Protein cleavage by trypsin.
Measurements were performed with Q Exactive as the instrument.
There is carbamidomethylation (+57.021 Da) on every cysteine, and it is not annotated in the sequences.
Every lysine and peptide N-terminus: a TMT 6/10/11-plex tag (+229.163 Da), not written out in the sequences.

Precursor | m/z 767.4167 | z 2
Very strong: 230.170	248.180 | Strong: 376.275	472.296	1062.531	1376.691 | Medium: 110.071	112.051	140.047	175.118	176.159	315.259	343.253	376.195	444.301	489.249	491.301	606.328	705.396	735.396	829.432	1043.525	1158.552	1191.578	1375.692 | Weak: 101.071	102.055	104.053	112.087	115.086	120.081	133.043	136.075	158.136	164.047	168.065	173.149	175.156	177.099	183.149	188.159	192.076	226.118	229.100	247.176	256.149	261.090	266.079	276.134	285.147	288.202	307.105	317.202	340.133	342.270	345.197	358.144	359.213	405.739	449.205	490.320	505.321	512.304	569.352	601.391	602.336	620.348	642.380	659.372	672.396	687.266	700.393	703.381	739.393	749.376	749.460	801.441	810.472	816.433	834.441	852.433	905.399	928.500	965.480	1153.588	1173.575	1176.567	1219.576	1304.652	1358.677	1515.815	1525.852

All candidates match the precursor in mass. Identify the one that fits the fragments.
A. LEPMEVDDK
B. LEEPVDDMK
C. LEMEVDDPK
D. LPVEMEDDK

The answer is A.

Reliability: near certain, 99%
What each peak is:
230.17  tag ion
472.30  b2+
376.28  y1+
1062.53  y7+
343.25  b1+
491.30  y2+
444.30  a2+
315.26  a1+
1158.55  b8+
606.33  y3+
1191.58  y8+
1043.53  b7+
829.43  b5+
705.40  y4+
834.44  y5+
928.50  b6+
965.48  y6+
700.39  b4+
358.14  internal EPM
801.44  a5+
102.06  imm(E)
569.35  b3+
687.27  internal PMEVDD
340.13  internal EPM-H2O
672.40  a4+
104.05  imm(M)
816.43  y5-H2O+